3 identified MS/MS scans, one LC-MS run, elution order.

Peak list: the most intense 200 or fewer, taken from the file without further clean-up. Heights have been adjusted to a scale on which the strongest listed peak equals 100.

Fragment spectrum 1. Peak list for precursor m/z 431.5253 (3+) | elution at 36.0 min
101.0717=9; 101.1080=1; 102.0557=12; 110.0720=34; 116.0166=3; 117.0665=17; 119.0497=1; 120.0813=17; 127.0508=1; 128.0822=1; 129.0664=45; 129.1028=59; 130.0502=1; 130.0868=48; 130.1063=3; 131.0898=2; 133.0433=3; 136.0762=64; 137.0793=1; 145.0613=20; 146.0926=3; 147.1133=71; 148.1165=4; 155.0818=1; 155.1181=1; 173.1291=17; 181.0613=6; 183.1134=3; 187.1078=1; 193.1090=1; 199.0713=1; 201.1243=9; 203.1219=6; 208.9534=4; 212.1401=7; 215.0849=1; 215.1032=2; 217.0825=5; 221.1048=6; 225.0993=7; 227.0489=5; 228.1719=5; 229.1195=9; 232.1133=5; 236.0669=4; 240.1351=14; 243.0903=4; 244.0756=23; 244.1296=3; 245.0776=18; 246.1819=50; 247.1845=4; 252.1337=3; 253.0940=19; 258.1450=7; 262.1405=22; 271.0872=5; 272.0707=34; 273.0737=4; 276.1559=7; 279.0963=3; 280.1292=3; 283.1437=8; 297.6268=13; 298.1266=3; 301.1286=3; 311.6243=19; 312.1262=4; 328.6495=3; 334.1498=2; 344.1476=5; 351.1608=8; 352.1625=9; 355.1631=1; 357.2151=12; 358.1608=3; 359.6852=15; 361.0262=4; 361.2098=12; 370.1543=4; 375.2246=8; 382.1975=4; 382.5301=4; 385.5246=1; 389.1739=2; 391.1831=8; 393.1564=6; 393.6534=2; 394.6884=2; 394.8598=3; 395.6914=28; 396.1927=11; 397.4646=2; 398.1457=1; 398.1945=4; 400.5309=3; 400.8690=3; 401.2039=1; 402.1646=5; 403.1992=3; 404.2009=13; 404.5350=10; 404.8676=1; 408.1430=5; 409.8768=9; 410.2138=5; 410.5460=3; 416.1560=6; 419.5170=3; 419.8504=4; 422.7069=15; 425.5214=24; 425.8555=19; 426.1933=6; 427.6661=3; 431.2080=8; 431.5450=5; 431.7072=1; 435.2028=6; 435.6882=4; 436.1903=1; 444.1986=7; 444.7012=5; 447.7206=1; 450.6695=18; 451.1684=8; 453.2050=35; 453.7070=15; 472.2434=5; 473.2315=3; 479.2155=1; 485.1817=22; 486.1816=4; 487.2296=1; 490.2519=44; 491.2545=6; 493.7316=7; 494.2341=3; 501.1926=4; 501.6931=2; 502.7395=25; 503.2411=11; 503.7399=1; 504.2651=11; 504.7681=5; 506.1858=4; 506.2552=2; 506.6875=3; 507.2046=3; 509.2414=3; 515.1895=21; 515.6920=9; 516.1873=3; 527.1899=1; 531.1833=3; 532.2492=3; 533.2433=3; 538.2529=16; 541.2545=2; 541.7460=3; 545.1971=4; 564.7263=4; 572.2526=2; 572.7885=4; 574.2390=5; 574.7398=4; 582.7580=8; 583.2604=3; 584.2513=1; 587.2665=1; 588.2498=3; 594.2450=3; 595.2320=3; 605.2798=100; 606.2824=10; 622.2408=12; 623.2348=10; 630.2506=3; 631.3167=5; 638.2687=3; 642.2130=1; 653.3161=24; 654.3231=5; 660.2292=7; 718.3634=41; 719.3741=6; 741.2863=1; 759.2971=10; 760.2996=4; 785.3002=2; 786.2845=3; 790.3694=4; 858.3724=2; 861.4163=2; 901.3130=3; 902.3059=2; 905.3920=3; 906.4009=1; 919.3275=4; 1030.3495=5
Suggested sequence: QC[Carbamidomethyl]VDHYN[Deamidated]EVK
ID confidence: high, 99%
Marked peaks: a1 101.0717; imm(K) 101.1080; imm(E) 102.0557; imm(H) 110.0720; y1-H2O 129.1028; y1-NH3 130.0868; y1-H2O isotope 130.1063; y1-NH3 isotope 131.0898; imm(C(cam)) 133.0433; imm(Y) 136.0762; imm(Y) isotope 137.0793; y1 147.1133; y1 isotope 148.1165; int(VD-CO) 187.1078; int(EV-CO) 201.1243; int(VD) 215.1032; int(N[Deamidated]E-CO) 217.0825; int(DH-CO) 225.0993; y2-H2O 228.1719; int(EV) 229.1195; int(N[Deamidated]E) 245.0776; y2 246.1819; y2 isotope 247.1845; int(DH) 253.0940; b2-H2O 271.0872; b2-NH3 272.0707; b2-NH3 isotope 273.0737; int(YN[Deamidated]) 279.0963; int(HY) 301.1286; b5-H2O++ 311.6243; b5-H2O++ isotope 312.1262; int(N[Deamidated]EV) 344.1476; int(VDH) 352.1625; y3-H2O 357.2151; b3-H2O 370.1543; y3 375.2246; b6-H2O++ 393.1564; y6++ 395.6914; y6++ isotope 396.1927; b6++ 402.1646; int(YN[Deamidated]E) 408.1430; int(DHY) 416.1560; p-H2O+++ 425.5214; p-H2O+++ isotope 425.8555; p-H2O+++ 2nd isotope 426.1933; y7-H2O++ 444.1986; y7-H2O++ isotope 444.7012; b7-H2O++ 450.6695; b7-H2O++ isotope 451.1684; y7++ 453.2050; y7++ isotope 453.7070; y4-H2O 472.2434; b4-H2O 485.1817; b4-H2O isotope 486.1816; y4 490.2519; y4 isotope 491.2545; y8-H2O++ 493.7316; y8-H2O++ isotope 494.2341; y8++ 502.7395; y8++ isotope 503.2411; y8++ 2nd isotope 503.7399; b8-H2O++ 515.1895; b8-H2O++ isotope 515.6920; int(DHYN[Deamidated]) 531.1833; int(HYN[Deamidated]E) 545.1971; b9-H2O++ 564.7263; y9-NH3++ 574.2390; y9-NH3++ isotope 574.7398; y9++ 582.7580; y9++ isotope 583.2604; b5-H2O 622.2408; y5 653.3161; y5 isotope 654.3231; b6-H2O 785.3002; b6-NH3 786.2845; y6 790.3694; b7-NH3 901.3130

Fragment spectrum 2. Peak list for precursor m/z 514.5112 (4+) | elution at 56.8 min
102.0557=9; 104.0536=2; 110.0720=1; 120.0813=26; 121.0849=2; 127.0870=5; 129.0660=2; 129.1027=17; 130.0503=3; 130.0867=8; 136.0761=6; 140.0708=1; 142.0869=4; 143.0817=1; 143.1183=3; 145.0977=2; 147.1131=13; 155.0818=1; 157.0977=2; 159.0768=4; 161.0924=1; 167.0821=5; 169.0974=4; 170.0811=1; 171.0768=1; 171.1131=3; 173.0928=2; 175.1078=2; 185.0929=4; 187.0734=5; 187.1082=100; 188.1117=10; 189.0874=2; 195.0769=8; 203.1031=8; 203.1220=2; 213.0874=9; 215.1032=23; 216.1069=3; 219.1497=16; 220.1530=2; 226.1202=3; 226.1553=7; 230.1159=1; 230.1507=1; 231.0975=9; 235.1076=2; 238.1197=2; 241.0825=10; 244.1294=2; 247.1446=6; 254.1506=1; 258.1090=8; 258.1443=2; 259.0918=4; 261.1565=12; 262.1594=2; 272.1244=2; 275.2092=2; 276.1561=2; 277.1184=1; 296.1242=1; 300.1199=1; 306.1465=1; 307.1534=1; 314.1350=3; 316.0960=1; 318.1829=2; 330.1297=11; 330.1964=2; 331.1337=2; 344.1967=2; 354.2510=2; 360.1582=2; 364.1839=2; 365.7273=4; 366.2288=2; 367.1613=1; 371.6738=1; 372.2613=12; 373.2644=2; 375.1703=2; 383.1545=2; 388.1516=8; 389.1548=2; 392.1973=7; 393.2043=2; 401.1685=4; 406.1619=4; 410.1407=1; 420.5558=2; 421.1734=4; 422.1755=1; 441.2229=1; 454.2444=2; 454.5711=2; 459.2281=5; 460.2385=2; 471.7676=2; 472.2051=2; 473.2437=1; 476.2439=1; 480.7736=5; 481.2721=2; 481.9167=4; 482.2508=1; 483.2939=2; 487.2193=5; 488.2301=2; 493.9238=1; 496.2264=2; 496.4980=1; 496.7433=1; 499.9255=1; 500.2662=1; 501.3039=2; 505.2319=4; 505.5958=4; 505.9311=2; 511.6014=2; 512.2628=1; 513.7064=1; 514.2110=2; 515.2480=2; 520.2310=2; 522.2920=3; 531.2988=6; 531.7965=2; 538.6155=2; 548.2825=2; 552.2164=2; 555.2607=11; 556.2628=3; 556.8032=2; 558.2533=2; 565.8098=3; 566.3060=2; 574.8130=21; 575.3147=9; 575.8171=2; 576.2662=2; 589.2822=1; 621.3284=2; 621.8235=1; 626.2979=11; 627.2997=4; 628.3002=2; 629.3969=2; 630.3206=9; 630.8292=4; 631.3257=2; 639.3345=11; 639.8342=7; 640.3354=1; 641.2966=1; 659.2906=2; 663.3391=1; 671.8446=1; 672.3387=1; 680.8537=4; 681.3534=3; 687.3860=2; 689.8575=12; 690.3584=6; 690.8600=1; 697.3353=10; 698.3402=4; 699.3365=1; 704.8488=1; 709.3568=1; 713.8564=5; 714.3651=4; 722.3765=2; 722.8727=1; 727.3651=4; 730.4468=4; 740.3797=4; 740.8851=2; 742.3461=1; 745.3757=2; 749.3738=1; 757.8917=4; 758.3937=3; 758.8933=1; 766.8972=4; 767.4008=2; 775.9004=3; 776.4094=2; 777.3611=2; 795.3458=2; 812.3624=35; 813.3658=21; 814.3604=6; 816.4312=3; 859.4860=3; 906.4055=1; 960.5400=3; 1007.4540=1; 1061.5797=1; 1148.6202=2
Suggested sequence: EEFVATTESTTETKEPKK
ID confidence: high, 99%
Marked peaks: a1 102.0557; imm(F) 120.0813; imm(F) isotope 121.0849; y1-H2O 129.1027; y1-NH3 130.0867; y1 147.1131; a2 231.0975; b2-H2O 241.0825; b2 259.0918; y2 275.2092; int(FVA) 318.1829; y3-H2O 354.2510; y6++ 365.7273; y6++ isotope 366.2288; y3 372.2613; y3 isotope 373.2644; b3-H2O 388.1516; b3-H2O isotope 389.1548; b3 406.1619; y12+++ 460.2385; y8-H2O++ 471.7676; y8++ 480.7736; y8++ isotope 481.2721; y17++++ 482.2508; y4-H2O 483.2939; b4-H2O 487.2193; y13+++ 493.9238; y4 501.3039; b4 505.2319; y9-H2O++ 522.2920; y9++ 531.2988; y9++ isotope 531.7965; b5-H2O 558.2533; y10-H2O++ 565.8098; y10-H2O++ isotope 566.3060; y10++ 574.8130; y10++ isotope 575.3147; y10++ 2nd isotope 575.8171; b5 576.2662; y5 629.3969; y11++ 639.3345; y11++ isotope 639.8342; y11++ 2nd isotope 640.3354; y12-H2O++ 680.8537; y12-H2O++ isotope 681.3534; y12++ 689.8575; y12++ isotope 690.3584; y12++ 2nd isotope 690.8600; y6 730.4468; y13++ 740.3797; y13++ isotope 740.8851; y14-H2O++ 766.8972; y14-H2O++ isotope 767.4008; y14++ 775.9004; y15-H2O++ 816.4312; y7 859.4860; y8 960.5400; y9 1061.5797; y10 1148.6202

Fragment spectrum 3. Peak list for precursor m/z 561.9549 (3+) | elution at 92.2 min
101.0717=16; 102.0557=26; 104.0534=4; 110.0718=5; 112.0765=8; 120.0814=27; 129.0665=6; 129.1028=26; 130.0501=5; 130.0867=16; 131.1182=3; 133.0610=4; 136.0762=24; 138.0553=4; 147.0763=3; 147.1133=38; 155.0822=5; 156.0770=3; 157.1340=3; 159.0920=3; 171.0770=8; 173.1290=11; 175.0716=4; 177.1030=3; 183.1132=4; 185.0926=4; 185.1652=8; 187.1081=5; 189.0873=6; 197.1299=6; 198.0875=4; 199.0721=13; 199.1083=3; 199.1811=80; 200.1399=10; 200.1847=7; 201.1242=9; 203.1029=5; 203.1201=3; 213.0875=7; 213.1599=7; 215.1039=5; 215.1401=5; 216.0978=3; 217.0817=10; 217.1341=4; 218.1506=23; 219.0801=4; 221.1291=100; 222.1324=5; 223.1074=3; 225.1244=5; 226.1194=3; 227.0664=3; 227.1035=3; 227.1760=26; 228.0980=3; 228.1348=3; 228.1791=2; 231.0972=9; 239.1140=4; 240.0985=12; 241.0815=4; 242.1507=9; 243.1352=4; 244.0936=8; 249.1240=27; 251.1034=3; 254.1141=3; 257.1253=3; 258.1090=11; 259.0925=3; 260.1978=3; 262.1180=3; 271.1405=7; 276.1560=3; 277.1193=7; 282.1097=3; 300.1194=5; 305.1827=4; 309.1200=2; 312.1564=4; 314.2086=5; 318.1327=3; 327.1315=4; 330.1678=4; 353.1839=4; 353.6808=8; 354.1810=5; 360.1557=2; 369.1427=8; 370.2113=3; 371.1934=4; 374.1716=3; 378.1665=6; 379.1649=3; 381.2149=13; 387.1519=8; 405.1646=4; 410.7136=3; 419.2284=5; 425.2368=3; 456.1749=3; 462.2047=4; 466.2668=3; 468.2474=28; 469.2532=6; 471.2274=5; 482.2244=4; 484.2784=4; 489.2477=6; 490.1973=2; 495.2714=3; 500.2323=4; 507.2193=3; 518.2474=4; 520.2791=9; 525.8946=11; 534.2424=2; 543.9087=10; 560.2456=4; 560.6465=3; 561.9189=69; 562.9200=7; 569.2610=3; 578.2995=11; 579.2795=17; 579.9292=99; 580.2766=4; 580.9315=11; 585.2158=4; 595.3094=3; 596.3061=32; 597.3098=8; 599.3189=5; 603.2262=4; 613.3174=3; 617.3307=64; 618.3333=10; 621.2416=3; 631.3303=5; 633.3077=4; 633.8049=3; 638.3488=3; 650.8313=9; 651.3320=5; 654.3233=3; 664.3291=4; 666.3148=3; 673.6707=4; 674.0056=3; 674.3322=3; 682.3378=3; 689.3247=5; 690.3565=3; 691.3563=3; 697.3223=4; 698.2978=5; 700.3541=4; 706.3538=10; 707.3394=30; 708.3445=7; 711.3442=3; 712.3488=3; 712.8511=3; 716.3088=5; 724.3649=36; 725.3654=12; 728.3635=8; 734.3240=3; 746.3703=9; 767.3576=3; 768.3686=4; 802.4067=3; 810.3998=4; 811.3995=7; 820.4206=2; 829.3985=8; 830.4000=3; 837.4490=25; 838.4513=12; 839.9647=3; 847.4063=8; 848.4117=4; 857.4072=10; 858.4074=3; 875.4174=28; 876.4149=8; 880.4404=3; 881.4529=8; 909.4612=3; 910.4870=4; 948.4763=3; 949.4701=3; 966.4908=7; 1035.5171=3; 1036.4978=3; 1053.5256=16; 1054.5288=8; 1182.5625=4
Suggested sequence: LISSTESELQQSYAK
ID confidence: high, 99%
Marked peaks: imm(Q) 101.0717; imm(E) 102.0557; y1-H2O 129.1028; y1-NH3 130.0867; imm(Y) 136.0762; y1 147.1133; a2 199.1811; y2-H2O 200.1399; a2 isotope 200.1847; y2-NH3 201.1242; y2 218.1506; b2 227.1760; b2 isotope 228.1791; int(STE-H2O) 300.1194; int(SEL-H2O) 312.1564; b3 314.2086; int(STE) 318.1327; int(SEL) 330.1678; int(ELQ-H2O) 353.1839; y6-H2O++ 353.6808; y6-H2O++ isotope 354.1810; int(LQQ) 370.2113; int(ELQ) 371.1934; int(QSY) 379.1649; y3 381.2149; int(SSTE) 405.1646; y7-NH3++ 410.7136; y7++ 419.2284; y4 468.2474; y4 isotope 469.2532; b5-H2O 484.2784; int(QQSY) 507.2193; y5-H2O 578.2995; y5-NH3 579.2795; y5 596.3061; y5 isotope 597.3098; b6-H2O 613.3174; b6 631.3303; y11-H2O++ 633.3077; y11-H2O++ isotope 633.8049; b7-H2O 700.3541; y6-H2O 706.3538; y6-NH3 707.3394; y6-NH3 isotope 708.3445; y6 724.3649; y6 isotope 725.3654; y7-NH3 820.4206; b8-H2O 829.3985; b8-H2O isotope 830.4000; y7 837.4490; y7 isotope 838.4513; b8 847.4063; b8 isotope 848.4117; y8-H2O 948.4763; y8 966.4908; y9-H2O 1035.5171; y9-NH3 1036.4978; y9 1053.5256; y9 isotope 1054.5288; y10 1182.5625

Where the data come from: Organism(s): Homo sapiens. Recorded for this sample: material: colorectal tissue, microdissected cells (FFPE); clinical group: adenoma. The digest was prepared with trypsin. The peptide ions were fragmented by HCD.